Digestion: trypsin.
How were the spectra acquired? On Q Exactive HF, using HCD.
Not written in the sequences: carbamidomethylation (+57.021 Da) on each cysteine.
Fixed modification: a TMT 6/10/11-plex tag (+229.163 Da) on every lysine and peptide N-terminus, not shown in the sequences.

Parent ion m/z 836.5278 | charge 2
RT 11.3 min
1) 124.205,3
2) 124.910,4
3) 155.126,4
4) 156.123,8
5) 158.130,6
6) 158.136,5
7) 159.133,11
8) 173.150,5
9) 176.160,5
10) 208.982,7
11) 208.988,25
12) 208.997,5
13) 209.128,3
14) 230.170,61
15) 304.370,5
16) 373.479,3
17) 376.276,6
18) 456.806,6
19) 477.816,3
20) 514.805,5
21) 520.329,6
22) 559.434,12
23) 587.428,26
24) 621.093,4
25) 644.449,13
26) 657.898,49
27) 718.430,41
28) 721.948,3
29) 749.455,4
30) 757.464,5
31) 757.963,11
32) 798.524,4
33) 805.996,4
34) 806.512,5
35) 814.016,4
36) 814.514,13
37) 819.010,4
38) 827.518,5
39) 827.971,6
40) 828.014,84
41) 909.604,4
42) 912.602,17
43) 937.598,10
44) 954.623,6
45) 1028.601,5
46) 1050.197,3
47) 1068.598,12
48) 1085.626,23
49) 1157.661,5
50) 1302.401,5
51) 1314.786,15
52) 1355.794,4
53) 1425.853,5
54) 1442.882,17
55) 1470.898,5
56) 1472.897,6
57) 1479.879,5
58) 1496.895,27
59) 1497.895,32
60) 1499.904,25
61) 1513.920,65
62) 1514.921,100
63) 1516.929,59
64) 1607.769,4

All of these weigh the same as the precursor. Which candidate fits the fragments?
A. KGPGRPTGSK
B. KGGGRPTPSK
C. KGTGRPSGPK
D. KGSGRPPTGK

Option A: KGPGRPTGSK. Count of matched b and y ions: 11 for A, 6 for B, 6 for C and 6 for D.

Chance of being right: 0.98
Fragment annotation:
ion	m/z
y1 +K	376.276
y3 +GS	520.329
y5 +PT	718.430
y8 +PGR	1028.601
y8++	514.805
y9 +G	1085.626
b1 +K	587.428
b2 +G	644.449
b4 +PG	798.524
b5 +R	954.623
b5++	477.816
y9-NH3	1068.598
b5-NH3	937.598
a1	559.434
parent-H2O++	827.518
parent-NH3++	828.014
intact tag	230.170